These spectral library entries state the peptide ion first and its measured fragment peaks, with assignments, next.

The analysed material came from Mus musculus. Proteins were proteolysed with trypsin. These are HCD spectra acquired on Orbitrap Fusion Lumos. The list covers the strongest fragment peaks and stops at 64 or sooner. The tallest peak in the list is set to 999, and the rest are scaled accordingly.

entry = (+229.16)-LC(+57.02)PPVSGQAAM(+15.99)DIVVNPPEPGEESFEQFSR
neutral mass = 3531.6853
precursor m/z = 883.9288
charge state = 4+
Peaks
120.081, 163 <immonium F>
155.081, 124 <int PG>
162.087, 84
175.119, 106 <y1>
178.198, 307
178.205, 574
195.113, 91 <int PP>
199.108, 90 <int PE-CO>
227.103, 118 <int PE>
230.170, 175 <intact tag>
252.146, 84
263.070, 165 <int M(+15.99)D>
273.120, 116 <int SGQ>
284.124, 135 <int EPG>
296.161, 101
300.673, 90
302.117, 132
324.156, 304 <int PPE>
334.107, 146 <int AM(+15.99)D>
343.254, 140 <b1>
349.199, 99
376.153, 103 <int M(+15.99)DI>
376.276, 259
405.144, 141 <int AAM(+15.99)D>
415.200, 100
442.250, 99
475.291, 91 <a2>
503.286, 999 <b2>
537.278, 138 <y4>
570.309, 165
570.809, 223
572.362, 83
588.356, 289
600.338, 133 <b3>
656.794, 104 <y11²⁺>
657.297, 200
666.321, 89 <y5>
667.318, 94
768.465, 157 <a5>
774.437, 114
796.459, 656 <b5>
813.389, 86 <y6>
818.368, 261 <y14²⁺>
818.870, 319 <y14²⁺ M+1>
900.421, 252 <y7>
940.513, 115 <b7>
1002.531, 526
1029.464, 190 <y8>
1068.571, 266 <b8>
1101.600, 238
1139.609, 177 <b9>
1140.611, 206 <b9 M+1>
1158.504, 94 <y9>
1210.645, 168 <b10>
1215.528, 149 <y10>
1216.530, 161 <y10 M+1>
1295.563, 86 <y11-NH3>
1312.582, 663 <y11>
1313.584, 832 <y11 M+1>
1442.630, 116
1538.677, 222 <y13>
1539.678, 338 <y13 M+1>
1635.728, 169 <y14>
1636.731, 254 <y14 M+1>
Chance of being right: 0.99

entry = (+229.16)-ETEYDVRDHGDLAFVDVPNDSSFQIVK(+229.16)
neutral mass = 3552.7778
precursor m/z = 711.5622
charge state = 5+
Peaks
120.081, 474 <immonium F>
178.204, 165
207.113, 39
212.103, 92 <int PN>
230.170, 112 <intact tag>
276.134, 56 <int FQ>
327.130, 234 <int PND>
340.659, 44
359.213, 41 <b1>
362.171, 48 <int FVD>
376.276, 574 <y1>
396.151, 55
414.162, 73 <int PNDS>
447.313, 57
465.173, 45
466.156, 36
475.344, 871 <y2>
483.184, 39
516.238, 289 <b11³⁺>
516.572, 343 <b11³⁺ M+1>
544.366, 83
544.600, 64
544.935, 91
553.932, 97 <b12³⁺>
577.611, 117 <b13³⁺>
577.946, 153 <b13³⁺ M+1>
588.428, 403 <y3>
589.303, 67 <b3>
619.299, 47 <b8²⁺>
626.968, 37
680.312, 56
682.375, 45 <y10²⁺>
687.828, 50 <b9²⁺>
697.999, 89 <b16³⁺>
698.334, 176 <b16³⁺ M+1>
699.461, 95 <y4-NH3>
716.487, 177 <y4>
765.345, 36 <b11-NH3²⁺>
773.852, 378 <b11²⁺>
774.354, 464 <b11²⁺ M+1>
776.321, 75
830.395, 164 <b12²⁺>
851.916, 68
852.417, 81
863.555, 67 <y5>
864.433, 39
865.913, 468 <b13²⁺>
866.414, 584 <b13²⁺ M+1>
867.394, 384 <b5>
925.450, 55
925.951, 125
939.447, 158 <b14²⁺>
939.948, 312 <b14²⁺ M+1>
961.510, 52
988.981, 38 <b15²⁺>
989.483, 98
1037.991, 53 <b16-NH3²⁺>
1046.495, 563 <b16²⁺>
1046.996, 999 <b16²⁺ M+1>
1082.532, 44
1096.029, 103 <b17²⁺>
1096.530, 200 <b17²⁺ M+1>
1225.596, 81
1237.588, 41 <b8>
Chance of being right: 0.99

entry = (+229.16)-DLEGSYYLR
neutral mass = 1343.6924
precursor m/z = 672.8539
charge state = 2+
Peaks
136.076, 839 <immonium Y>
156.113, 91
158.092, 110 <y1-NH3>
175.119, 654 <y1>
176.159, 30
178.203, 190
186.153, 34
188.160, 29
230.170, 246 <intact tag>
243.133, 29 <int LE>
247.197, 26
249.160, 100 <int YL-CO>
271.177, 172 <y2-NH3>
273.213, 112
277.155, 55 <int YL>
288.203, 56 <y2>
290.114, 54 <int GSY-H2O>
299.139, 53 <int YY-CO>
300.155, 34 <int LEG>
308.124, 26 <int GSY>
327.134, 37 <int YY>
345.197, 504 <b1>
369.176, 25
376.276, 45
396.167, 41
419.155, 28
430.287, 125 <a2>
434.240, 96 <y3-NH3>
443.193, 24
451.267, 67 <y3>
458.281, 166 <b2>
559.329, 63 <a3>
587.324, 273 <b3>
597.303, 30 <y4-NH3>
614.329, 54 <y4>
644.345, 224 <b4>
647.392, 30
663.849, 122 <precursor-H2O²⁺>
701.363, 56 <y5>
703.383, 231 <a5>
713.367, 263 <b5-H2O>
731.377, 910 <b5>
741.357, 29 <y6-NH3>
758.383, 516 <y6>
848.435, 71
866.445, 426 <a6>
869.417, 42 <y7-H2O>
876.430, 266 <b6-H2O>
887.426, 211 <y7>
894.440, 883 <b6>
982.500, 56 <y8-H2O>
1000.509, 999 <y8>
1010.490, 29
1029.509, 231 <a7>
1057.504, 481 <b7>
1097.525, 30
1098.509, 52
1115.536, 260
1142.595, 28
1169.549, 103
1172.560, 144
1186.573, 558
1189.583, 531
1190.580, 555
Chance of being right: 0.99

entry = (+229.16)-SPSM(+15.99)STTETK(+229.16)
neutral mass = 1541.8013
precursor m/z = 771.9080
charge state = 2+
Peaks
173.150, 13
178.204, 25
230.170, 121 <intact tag>
289.207, 61 <a1>
317.202, 121 <b1>
376.276, 42 <y1>
431.282, 15
473.292, 27 <a3>
477.324, 58 <y2>
501.287, 17 <b3>
581.812, 16
606.367, 32 <y3>
707.414, 44 <y4>
717.896, 61
724.905, 23
730.904, 59
739.909, 999 <precursor-CH4SO²⁺>
762.903, 15 <precursor-H2O²⁺>
764.396, 40
808.462, 46 <y5>
873.451, 11 <b7-CH4SO>
895.493, 51 <y6>
903.463, 30
952.515, 40
978.530, 27 <y7-CH4SO>
1002.494, 34 <b8-CH4SO>
1047.518, 15
1065.562, 22 <y8-CH4SO>
1066.492, 11 <b8>
1103.542, 19 <b9-CH4SO>
1121.553, 17
1144.604, 16
1162.615, 181 <y9-CH4SO>
1226.614, 29 <y9>
1249.647, 52
1306.677, 17
1320.685, 59
1321.685, 70
1323.694, 91
1324.692, 112
1384.684, 12
1385.684, 14
1387.692, 19
1388.689, 26
Chance of being right: 0.99